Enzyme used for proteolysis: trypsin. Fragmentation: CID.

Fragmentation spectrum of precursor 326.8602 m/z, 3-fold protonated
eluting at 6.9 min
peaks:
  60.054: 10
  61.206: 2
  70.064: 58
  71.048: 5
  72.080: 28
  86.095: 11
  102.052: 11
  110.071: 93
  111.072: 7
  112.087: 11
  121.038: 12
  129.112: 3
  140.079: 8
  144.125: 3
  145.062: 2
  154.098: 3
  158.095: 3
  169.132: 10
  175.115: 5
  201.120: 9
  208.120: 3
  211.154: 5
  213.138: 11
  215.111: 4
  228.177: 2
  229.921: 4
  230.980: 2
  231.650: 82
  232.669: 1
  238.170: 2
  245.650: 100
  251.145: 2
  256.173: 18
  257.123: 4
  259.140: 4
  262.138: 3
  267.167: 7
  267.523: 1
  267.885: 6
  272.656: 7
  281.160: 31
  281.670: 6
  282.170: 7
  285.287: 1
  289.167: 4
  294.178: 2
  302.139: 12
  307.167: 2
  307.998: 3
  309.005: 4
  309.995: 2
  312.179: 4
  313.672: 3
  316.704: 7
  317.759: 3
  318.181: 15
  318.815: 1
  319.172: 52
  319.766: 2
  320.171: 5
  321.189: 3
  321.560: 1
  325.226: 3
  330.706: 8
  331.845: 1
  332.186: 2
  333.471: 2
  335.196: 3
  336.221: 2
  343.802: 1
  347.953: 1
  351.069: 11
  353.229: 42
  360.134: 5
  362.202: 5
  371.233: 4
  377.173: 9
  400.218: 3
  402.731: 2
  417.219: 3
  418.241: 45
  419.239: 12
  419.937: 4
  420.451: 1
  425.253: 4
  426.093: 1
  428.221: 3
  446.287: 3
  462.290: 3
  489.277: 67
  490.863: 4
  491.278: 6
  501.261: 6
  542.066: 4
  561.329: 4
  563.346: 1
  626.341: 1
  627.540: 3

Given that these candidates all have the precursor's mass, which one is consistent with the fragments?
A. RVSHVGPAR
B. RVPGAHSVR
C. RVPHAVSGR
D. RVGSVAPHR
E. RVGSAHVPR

RVPHAVSGR, choice C.

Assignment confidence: 0.90
Annotation:
mz,ion
319.172,y3
418.241,y4
489.277,y5
626.341,y6
313.672,y6 2+
362.202,y7 2+
256.173,b2
353.229,b3
245.650,b4 2+
561.329,b5
330.706,b6 2+
402.731,b8 2+
158.095,y1-NH3
215.111,y2-NH3
238.170,b2-H2O
272.656,b5-NH3 2+
129.112,a1
228.177,a2
321.189,p-NH3 3+
145.062,internal SG
70.064,immonium P
72.080,immonium V
110.071,immonium H
112.087,immonium R-NH3